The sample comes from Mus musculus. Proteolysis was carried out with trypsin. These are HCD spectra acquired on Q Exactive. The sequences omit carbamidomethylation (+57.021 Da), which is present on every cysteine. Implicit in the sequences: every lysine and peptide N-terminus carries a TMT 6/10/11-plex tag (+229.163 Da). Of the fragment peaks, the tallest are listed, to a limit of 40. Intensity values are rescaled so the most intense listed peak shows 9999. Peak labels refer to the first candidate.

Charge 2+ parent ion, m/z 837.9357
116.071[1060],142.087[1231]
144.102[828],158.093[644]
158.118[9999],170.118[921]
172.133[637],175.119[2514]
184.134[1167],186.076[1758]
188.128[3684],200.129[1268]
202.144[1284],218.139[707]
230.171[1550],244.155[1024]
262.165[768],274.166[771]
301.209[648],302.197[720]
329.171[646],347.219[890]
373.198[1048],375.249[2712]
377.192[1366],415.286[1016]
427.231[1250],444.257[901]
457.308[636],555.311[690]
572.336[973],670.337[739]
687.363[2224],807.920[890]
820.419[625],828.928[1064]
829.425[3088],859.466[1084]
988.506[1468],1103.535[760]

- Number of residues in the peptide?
  Length: 13 residues.

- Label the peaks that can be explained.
  175.119  y1
444.257  y4
859.466  y8
988.506  y9
1103.535  y10
301.209  b1
457.308  b2
572.336  b3
687.363  b4
158.093  y1-NH3
427.231  y4-NH3
555.311  b3-NH3
670.337  b4-NH3
828.928  precursor-H2O++
829.425  precursor-NH3++
230.171  cleaved tag

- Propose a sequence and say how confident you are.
  ARN[+0.9840]DESQLSPATR
Reliability: 0.99
Other contenders: none in contention